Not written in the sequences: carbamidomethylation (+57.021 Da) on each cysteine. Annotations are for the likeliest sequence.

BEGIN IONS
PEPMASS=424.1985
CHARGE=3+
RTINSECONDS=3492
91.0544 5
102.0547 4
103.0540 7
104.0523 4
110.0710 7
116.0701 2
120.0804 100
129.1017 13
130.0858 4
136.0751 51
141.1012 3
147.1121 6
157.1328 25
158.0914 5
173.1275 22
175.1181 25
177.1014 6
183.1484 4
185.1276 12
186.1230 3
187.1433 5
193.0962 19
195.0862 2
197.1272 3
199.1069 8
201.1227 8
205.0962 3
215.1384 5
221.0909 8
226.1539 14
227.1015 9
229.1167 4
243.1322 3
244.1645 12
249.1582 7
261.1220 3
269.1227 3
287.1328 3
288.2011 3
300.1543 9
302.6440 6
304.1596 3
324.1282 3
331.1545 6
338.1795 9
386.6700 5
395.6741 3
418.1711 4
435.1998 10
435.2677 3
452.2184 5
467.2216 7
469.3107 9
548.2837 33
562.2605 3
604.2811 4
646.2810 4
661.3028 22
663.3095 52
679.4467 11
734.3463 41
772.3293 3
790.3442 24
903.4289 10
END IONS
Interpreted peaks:
175.1181 → y1
338.1795 → y2
467.2216 → y3
604.2811 → y4
302.6440 → y4^2
661.3028 → y5
331.1545 → y5^2
790.3442 → y6
395.6741 → y6^2
903.4289 → y7
452.2184 → y7^2
562.2605 → y9^2
205.0962 → b2
158.0914 → y1-NH3
772.3293 → y6-H2O
386.6700 → y6-H2O^2
177.1014 → a2
193.0962 → GY-CO internal
195.0862 → GH internal
215.1384 → LE-CO internal
221.0909 → GY internal
243.1322 → LE internal
300.1543 → LEG internal
324.1282 → EGH internal
102.0547 → immonium E
110.0710 → immonium H
120.0804 → immonium F
136.0751 → immonium Y
Best match: FGYLEGHEYR (very strong, 99%)
Elemental formula: C59H79N15O17 | Precursor mass error: -3.3 ppm | Matched intensity: 50%

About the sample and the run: Origin (species): Mytilus edulis. The sample: material: digestive gland mitochondria; extract: phosphoprotein enrichment; treatment: hypoxia-reoxygenation (10 min anoxia, 15 min reoxygenation). Protein cleavage by trypsin. These spectra were measured on Q Exactive.